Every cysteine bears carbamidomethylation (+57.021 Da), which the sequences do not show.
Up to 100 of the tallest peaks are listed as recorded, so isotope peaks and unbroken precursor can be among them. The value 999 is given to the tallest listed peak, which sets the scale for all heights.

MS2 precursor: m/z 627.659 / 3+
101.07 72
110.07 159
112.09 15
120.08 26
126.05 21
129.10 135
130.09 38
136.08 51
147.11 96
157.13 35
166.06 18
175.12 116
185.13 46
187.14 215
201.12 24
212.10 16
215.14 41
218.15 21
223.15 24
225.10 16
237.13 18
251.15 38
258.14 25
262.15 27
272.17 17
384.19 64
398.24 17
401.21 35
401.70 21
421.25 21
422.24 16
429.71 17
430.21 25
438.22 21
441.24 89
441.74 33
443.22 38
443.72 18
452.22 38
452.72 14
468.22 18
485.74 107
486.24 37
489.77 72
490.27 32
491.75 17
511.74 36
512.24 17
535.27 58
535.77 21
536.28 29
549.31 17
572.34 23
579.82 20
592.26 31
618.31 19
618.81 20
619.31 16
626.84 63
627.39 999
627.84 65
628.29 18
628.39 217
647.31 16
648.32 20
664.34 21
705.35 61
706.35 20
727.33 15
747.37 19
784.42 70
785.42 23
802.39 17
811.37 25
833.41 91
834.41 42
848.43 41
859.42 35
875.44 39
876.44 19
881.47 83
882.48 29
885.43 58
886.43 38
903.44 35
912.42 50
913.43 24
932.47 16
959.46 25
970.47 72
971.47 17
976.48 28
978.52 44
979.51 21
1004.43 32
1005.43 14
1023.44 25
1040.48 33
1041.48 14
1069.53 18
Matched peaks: 147.11 -> y(1)+ +K, 218.15 -> y(2)+ +A, 572.34 -> y(6)+, 784.42 -> y(8)+ +PD, 881.47 -> y(9)+ +P, 441.24 -> y(9)++, 978.52 -> y(10)+ +P, 489.77 -> y(10)++, 648.32 -> b(6)+, 802.39 -> b(8)+ +PG, 401.70 -> b(8)++, 903.44 -> b(9)+ +T, 452.22 -> b(9)++, 129.10 -> y(1)-H2O+, 130.09 -> y(1)-NH3+, 201.12 -> y(2)-NH3+, 885.43 -> b(9)-H2O+, 443.22 -> b(9)-H2O++, 491.75 -> b(10)-H2O++, 859.42 -> b(18)-NH3++, 875.44 -> a(9)+, 212.10 -> int GPG, 110.07 -> Imm-H, 112.09 -> Imm-R-NH3, 441.74 -> y(9)++ 13C, 443.72 -> b(9)-H2O++ 13C, 452.72 -> b(9)++ 13C, 490.27 -> y(10)++ 13C, 785.42 -> y(8)+ 13C, 876.44 -> a(9)+ 13C, 882.48 -> y(9)+ 13C, 886.43 -> b(9)-H2O+ 13C, 979.51 -> y(10)+ 13C
Call: HERPAGPGTPPPDSGPLAK, confident, 99%
Elemental formula: C82H129N25O26
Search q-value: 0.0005
Source protein: eIF-2-alpha kinase GCN2 (EIF2AK4, Q9P2K8)
Measured neutral mass: 1879.955 Da
Residues whose order the peaks leave open: H1-G6, P7-G8, P12-D13, S14-L17

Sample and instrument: Origin (species): Homo sapiens. Protease: trypsin. Note that the data were acquired on Q Exactive Plus with HCD fragmentation.